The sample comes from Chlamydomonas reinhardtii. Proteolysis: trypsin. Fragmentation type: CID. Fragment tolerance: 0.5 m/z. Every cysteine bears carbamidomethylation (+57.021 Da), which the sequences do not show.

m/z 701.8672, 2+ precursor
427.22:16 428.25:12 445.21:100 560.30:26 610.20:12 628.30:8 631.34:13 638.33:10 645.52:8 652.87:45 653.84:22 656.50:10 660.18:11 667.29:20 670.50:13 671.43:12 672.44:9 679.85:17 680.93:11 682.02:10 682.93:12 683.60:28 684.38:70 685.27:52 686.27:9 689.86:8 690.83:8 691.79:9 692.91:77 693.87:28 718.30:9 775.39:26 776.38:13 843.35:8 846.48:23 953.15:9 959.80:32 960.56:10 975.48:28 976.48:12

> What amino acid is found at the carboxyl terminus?
Arginine, written R.

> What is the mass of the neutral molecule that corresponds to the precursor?
Neutral mass: 1401.720 Da; formula: (m/z − 1.00728) × 2.

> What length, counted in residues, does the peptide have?
16 residues.

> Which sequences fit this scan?
IAGSVEAGSAGSVAAR, 99%

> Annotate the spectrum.
428.25 -> b5+, 560.30 -> y6+, 628.30 -> b7+, 631.34 -> y7+, 645.52 -> y15++, 667.29 -> b8-H2O+, 692.91 -> parent-H2O++, 718.30 -> y8+, 775.39 -> y9+, 776.38 -> y9+ M+1, 843.35 -> b10+, 846.48 -> y10+, 975.48 -> y11+, 976.48 -> y11+ M+1